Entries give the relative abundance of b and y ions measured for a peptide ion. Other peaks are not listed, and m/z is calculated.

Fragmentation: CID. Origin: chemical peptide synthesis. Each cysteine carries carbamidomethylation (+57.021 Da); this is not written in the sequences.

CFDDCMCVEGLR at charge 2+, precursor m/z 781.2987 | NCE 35
288.203 5 y(2)
308.106 18 b(2)
345.224 54 y(3)
367.187 1 y(6)^2
423.133 27 b(3)
474.267 92 y(4)
512.722 4 y(8)^2
538.160 34 b(4)
570.236 1 y(9)^2
573.336 50 y(5)
627.749 1 y(10)^2
698.191 13 b(5)
701.283 7 y(11)^2
733.366 98 y(6)
829.231 27 b(6)
864.407 63 y(7)
989.262 22 b(7)
1024.437 63 y(8)
1088.330 36 b(8)
1139.464 49 y(9)
1217.373 35 b(9)
1254.491 100 y(10)
1274.395 6 b(10)
1387.479 26 b(11)
1401.560 2 y(11)

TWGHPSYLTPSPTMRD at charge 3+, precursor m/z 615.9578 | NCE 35
211.097 1 y(3)^2
288.134 4 b(2)
290.137 2 b(5)^2
290.146 2 y(2)
310.147 14 y(5)^2
345.156 13 b(3)
353.663 3 y(6)^2
402.189 100 y(7)^2
415.185 3 b(7)^2
421.186 4 y(3)
452.713 14 y(8)^2
471.727 12 b(8)^2
482.215 6 b(4)
509.255 5 y(9)^2
522.234 92 y(4)
522.251 92 b(9)^2
570.777 17 b(10)^2
579.267 14 b(5)
590.787 18 y(10)^2
619.287 7 y(5)
634.303 2 y(11)^2
662.820 3 b(12)^2
666.299 3 b(6)
682.829 2 y(12)^2
706.319 16 y(6)
713.344 5 b(13)^2
751.359 3 y(13)^2
803.372 81 y(7)
829.363 7 b(7)
856.914 3 b(15)^2
872.909 3 y(15)^2
904.419 8 y(8)
942.447 11 b(8)
1017.503 1 y(9)
1043.495 54 b(9)
1140.547 1 b(10)
1227.579 1 b(11)

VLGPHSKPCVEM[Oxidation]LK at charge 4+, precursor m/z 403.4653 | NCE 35
147.113 2 y(1)
204.120 1 y(3)^2
213.160 100 b(2)
252.650 13 b(5)^2
260.197 1 y(2)
268.641 1 y(4)^2
270.181 2 b(3)
272.829 1 b(8)^3
296.166 1 b(6)^2
318.175 2 y(5)^2
326.173 2 b(9)^3
340.845 1 y(8)^3
359.195 7 b(10)^3
360.214 4 b(7)^2
367.234 1 b(4)
369.856 1 y(9)^3
407.232 1 y(3)
415.542 5 y(10)^3
446.717 18 y(7)^2
447.893 93 y(11)^3
451.221 9 b(12)^3
488.755 2 b(9)^2
488.916 2 b(13)^3
510.764 8 y(8)^2
536.275 6 y(4)
538.289 6 b(10)^2
554.280 90 y(9)^2
591.325 1 b(6)
602.811 6 b(11)^2
622.810 24 y(10)^2
635.343 5 y(5)
671.336 6 y(11)^2
676.328 12 b(12)^2
699.847 4 y(12)^2
795.374 1 y(6)
892.427 4 y(7)
976.503 1 b(9)

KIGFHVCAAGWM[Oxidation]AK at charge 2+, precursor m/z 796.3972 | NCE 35
242.186 1 b(2)
299.208 1 b(3)
365.185 6 y(3)
375.684 1 y(7)^2
446.276 4 b(4)
457.239 1 b(8)^2
492.758 1 b(9)^2
505.233 1 y(9)^2
521.269 1 b(10)^2
551.265 3 y(4)
573.763 8 y(10)^2
583.335 15 b(5)
608.286 14 y(5)
614.308 4 b(11)^2
647.297 4 y(11)^2
675.808 14 y(12)^2
679.323 11 y(6)
682.404 26 b(6)
687.826 16 b(12)^2
723.344 22 b(13)^2
732.350 100 y(13)^2
750.360 11 y(7)
842.434 7 b(7)
910.391 30 y(8)
913.471 10 b(8)
984.508 16 b(9)
1009.459 21 y(9)
1041.530 5 b(10)
1146.518 16 y(10)
1227.609 14 b(11)
1293.587 3 y(11)
1350.608 5 y(12)
1374.645 4 b(12)
1445.682 3 b(13)
1463.692 2 y(13)

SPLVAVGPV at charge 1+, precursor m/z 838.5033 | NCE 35
272.160 3 y(3)
298.176 4 b(3)
371.229 2 y(4)
397.245 8 b(4)
442.266 11 y(5)
468.282 48 b(5)
541.334 5 y(6)
567.350 100 b(6)
624.372 76 b(7)
654.419 2 y(7)
721.424 5 b(8)
751.471 1 y(8)

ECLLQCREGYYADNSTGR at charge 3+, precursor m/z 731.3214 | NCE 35
232.140 2 y(2)
290.081 5 b(2)
325.149 1 y(6)^2
333.188 5 y(3)
360.667 3 y(7)^2
403.165 8 b(3)
420.220 10 y(4)
442.199 18 y(8)^2
480.723 2 b(7)^2
516.249 5 b(4)
523.731 7 y(9)^2
534.263 24 y(5)
545.244 2 b(8)^2
552.241 3 y(10)^2
573.755 4 b(9)^2
616.763 3 y(11)^2
644.307 5 b(5)
649.290 64 y(6)
655.287 29 b(10)^2
694.813 24 y(12)^2
720.327 100 y(7)
736.818 1 b(11)^2
772.337 18 b(12)^2
774.828 80 y(13)^2
804.338 2 b(6)
829.851 13 b(13)^2
838.858 91 y(14)^2
883.390 70 y(8)
886.872 6 b(14)^2
895.400 53 y(15)^2
930.388 3 b(15)^2
951.942 46 y(16)^2
960.439 1 b(7)
980.912 2 b(16)^2
1031.957 1 y(17)^2
1046.454 7 y(9)
1089.482 1 b(8)
1103.475 7 y(10)
1146.503 2 b(9)
1232.518 2 y(11)
1309.566 4 b(10)

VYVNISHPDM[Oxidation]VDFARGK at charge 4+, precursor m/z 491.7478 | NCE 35
147.113 1 y(1)
193.452 1 y(5)^3
204.134 1 y(2)
216.140 1 y(4)^2
263.139 6 b(2)
289.674 1 y(5)^2
347.188 1 y(6)^2
352.171 1 y(9)^3
360.235 1 y(3)
362.207 1 b(3)
384.522 1 y(10)^3
407.216 1 b(7)^2
430.208 1 y(11)^3
431.272 1 y(4)
455.743 1 b(8)^2
459.219 4 y(12)^3
470.239 1 y(8)^2
476.250 1 b(4)
496.914 1 y(13)^3
527.753 1 y(9)^2
534.928 12 y(14)^3
567.951 100 y(15)^3
576.279 3 y(10)^2
578.341 1 y(5)
587.619 1 b(15)^3
589.334 1 b(5)
606.626 1 b(16)^3
636.308 1 b(11)^2
644.809 2 y(11)^2
676.366 1 b(6)
688.325 5 y(12)^2
693.368 1 y(6)
693.822 1 b(12)^2
744.867 2 y(13)^2
767.356 1 b(13)^2
792.436 1 y(7)
801.888 2 y(14)^2
802.874 1 b(14)^2
813.425 1 b(7)
851.422 1 y(15)^2
910.478 1 b(8)
939.472 1 y(8)
1025.505 1 b(9)
1054.499 1 y(9)
1151.551 1 y(10)
1172.541 1 b(10)
1288.610 1 y(11)